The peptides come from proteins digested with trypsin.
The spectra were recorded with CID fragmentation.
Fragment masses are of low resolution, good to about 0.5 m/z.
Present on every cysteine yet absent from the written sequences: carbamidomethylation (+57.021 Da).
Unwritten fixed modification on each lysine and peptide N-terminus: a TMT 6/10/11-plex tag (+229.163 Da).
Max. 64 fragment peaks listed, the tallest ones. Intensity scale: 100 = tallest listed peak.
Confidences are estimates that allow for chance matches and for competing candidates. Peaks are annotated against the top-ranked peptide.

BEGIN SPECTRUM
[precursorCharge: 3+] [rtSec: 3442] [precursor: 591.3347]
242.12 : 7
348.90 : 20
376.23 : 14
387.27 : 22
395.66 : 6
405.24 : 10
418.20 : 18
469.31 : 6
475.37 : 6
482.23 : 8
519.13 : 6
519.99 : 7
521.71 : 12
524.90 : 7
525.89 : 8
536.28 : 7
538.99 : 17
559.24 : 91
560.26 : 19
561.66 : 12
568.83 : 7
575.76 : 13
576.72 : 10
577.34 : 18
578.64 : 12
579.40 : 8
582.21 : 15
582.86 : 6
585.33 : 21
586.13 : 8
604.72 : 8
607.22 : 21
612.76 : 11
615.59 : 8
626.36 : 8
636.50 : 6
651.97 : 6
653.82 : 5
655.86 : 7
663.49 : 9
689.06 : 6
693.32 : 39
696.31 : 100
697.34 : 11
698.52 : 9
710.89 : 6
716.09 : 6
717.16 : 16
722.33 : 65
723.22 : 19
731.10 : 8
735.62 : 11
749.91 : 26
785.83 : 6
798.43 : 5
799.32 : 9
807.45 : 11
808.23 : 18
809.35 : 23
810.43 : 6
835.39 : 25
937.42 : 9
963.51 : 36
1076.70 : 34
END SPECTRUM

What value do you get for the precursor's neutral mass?
1770.982 Da, where the mass equals 3 times (m/z − 1.00728).

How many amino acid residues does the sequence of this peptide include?
Its length is 13 residues.

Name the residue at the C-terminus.
Arginine, symbol R.

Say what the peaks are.
387.27 (y3), 696.31 (y6), 348.90 (y6^2), 809.35 (y7), 937.42 (y8), 469.31 (y8^2), 525.89 (y9^2), 722.33 (b4), 835.39 (b5), 963.51 (b6), 482.23 (b6^2), 1076.70 (b7), 538.99 (b7^2), 693.32 (b10^2), 749.91 (b11^2), 799.32 (b12^2), 418.20 (a2), 807.45 (a5), 405.24 (y7^2 or y10^3), 559.24 (y5 or b3), 607.22 (y10^2 or b8^2), 585.33 (p-H2O^3), 697.34 (y6+i), 723.22 (b4+i), 810.43 (y7+i)

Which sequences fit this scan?
ESLYLQLHGDLVR - 99%

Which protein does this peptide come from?
PH domain leucine-rich repeat-containing protein phosphatase 2 (PHLPP2, Q6ZVD8, Homo sapiens), residues 83 to 95 (not unique: other genes encoding it, 1).

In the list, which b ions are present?
b4, b5, b6, b7, b10, b11 and b12.